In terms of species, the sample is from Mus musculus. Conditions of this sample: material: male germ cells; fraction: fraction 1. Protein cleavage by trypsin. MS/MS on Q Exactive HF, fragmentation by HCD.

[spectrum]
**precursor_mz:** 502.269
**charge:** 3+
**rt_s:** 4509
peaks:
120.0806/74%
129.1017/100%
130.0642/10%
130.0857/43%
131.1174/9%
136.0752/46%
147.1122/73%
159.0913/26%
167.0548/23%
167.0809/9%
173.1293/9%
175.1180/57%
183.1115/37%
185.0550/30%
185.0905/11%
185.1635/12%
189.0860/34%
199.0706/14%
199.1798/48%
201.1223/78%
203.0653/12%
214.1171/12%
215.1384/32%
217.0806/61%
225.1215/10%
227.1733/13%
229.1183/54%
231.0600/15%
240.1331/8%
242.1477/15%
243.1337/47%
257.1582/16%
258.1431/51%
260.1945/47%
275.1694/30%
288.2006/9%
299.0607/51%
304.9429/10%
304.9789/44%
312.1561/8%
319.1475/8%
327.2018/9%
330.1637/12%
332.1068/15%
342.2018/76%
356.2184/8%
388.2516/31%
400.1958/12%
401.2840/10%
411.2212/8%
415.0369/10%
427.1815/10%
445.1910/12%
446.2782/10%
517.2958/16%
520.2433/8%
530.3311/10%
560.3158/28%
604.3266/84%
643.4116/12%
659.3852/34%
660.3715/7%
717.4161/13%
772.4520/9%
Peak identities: 136.08 (imm(Y)) | 175.12 (y1) | 201.12 (a2) | 229.12 (b2) | 257.16 (y4-17(2+)) | 288.20 (y2) | 330.16 (a3) | 401.28 (y3) | 517.30 (y8(2+)) | 530.33 (y4) | 643.41 (y5)
Peptide call: EVENLYNIEILR [high]
Explained intensity: 18% | Protein match: Borealin (Cdca8, Q8BHX3) | Location: 49-60 | Taxon: Mus musculus | Residues whose order the peaks leave open: E1-V2, E3-N4, L5-N7